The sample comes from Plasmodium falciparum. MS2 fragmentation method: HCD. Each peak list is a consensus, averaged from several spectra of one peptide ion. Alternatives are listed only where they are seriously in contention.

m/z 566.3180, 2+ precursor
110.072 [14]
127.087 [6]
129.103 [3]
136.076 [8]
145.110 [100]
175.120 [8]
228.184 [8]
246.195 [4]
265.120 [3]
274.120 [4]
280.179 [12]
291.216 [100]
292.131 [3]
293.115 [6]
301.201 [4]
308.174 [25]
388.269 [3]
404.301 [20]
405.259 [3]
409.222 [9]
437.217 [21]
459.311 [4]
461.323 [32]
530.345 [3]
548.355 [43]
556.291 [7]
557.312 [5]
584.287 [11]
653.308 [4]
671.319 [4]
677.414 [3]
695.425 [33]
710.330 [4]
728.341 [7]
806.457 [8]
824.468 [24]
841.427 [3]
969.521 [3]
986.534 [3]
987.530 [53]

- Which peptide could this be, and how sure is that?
  (itraq4)-YEFSGLK(itraq4) (prob. 0.99)

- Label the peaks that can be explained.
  {"y1+": 291.22, "intact tag": 145.11, "y4+": 548.36, "y5+": 695.43, "y3+": 461.32, "b1+": 308.17, "y6+": 824.47, "b2+": 437.22, "y2+": 404.30, "a1+": 280.18, "b3+": 584.29, "a2+": 409.22, "imm(Y)": 136.08, "y6-H2O+": 806.46, "b5+": 728.34, "a3+": 556.29, "parent-H2O++": 557.31, "b4+": 671.32, "b4-H2O+": 653.31, "b5-H2O+": 710.33, "internal FSG-H2O": 274.12, "y4-H2O+": 530.35, "b6+": 841.43, "internal FSG": 292.13, "y5-H2O+": 677.41}

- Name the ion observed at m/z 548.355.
  The peak at m/z 548.355 is assigned to y4+, which represents the last 4 residues (SGLK), charge 1+.